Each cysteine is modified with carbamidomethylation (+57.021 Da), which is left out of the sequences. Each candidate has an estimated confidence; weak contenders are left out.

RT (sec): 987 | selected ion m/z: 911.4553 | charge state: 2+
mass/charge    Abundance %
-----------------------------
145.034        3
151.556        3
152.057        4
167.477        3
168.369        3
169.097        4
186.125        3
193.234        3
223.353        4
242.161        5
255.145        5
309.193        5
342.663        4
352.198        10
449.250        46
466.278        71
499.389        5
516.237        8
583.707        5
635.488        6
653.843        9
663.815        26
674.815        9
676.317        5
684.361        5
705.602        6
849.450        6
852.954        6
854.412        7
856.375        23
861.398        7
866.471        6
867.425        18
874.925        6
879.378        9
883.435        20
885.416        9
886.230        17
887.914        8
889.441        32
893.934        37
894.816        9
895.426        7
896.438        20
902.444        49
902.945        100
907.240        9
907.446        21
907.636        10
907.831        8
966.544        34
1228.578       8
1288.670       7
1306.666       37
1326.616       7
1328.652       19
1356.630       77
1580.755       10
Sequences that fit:
1. AR(me)GGCPGGEATLSQPPPR 90%
PTMs: methylation on R2
Calculated mass: 1820.8952 Da
Precursor error: +0.5 ppm
Intensity explained: 57%
Source protein: Transcription factor BTF3 (BTF3, P20290)
Protein positions: 18-35
Organism: Homo sapiens
Observed mass: 1820.896 Da
Residues the ladder does not order: A1-R2, G3-C5, P6-E9, A10-S13, P15-R18
Ion assignments:
y4	466.278
y9	966.544
y13	1306.666
y13^2+	653.843
y16	1580.755
b2	242.161
b5	516.237
b9	856.375
b13	1228.578
b14	1356.630
y2-NH3	255.145
y3-NH3	352.198
y4-NH3	449.250
y13-H2O	1288.670
y17-NH3^2+	867.425
prec-H2O^2+	902.444
prec-NH3^2+	902.945

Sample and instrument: The biological material was derived from Homo sapiens. For digestion, trypsin was used. Which fragmentation method? HCD.